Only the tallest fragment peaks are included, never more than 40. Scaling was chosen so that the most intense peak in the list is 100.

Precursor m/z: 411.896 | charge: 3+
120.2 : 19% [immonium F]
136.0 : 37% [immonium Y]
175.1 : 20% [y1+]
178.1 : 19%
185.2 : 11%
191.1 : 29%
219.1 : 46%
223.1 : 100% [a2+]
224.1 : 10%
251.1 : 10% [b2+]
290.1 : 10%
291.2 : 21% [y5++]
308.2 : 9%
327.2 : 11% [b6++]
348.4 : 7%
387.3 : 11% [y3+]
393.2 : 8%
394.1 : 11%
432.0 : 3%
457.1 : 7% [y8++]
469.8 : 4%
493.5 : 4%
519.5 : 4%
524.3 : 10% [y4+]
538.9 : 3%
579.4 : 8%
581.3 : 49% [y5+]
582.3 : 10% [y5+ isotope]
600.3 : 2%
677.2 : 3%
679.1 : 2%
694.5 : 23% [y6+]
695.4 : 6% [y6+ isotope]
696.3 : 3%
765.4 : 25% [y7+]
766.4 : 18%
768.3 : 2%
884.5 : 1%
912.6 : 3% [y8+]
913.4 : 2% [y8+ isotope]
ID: SYAFALGHLVR [near certain]
Elemental formula: C58H88N16O14
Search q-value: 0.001
From protein: LOC100037132 protein (ecpas.L, A2RV60)
Position in protein: 1422-1432
Protein's organism: Xenopus laevis
Observed mass: 1232.666 Da
Stretches of unproven order: S1-Y2, L9-V10

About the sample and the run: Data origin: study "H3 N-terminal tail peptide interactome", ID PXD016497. Sample: Xenopus laevis. Conditions of this sample: material: egg extract; extract: biotinylated H3.3 N-terminal tail peptide pull-down, streptavidin beads. Enzyme: trypsin. MS instrument: Orbitrap Fusion | fragmentation: HCD. Fragment tolerance: 0.5 m/z.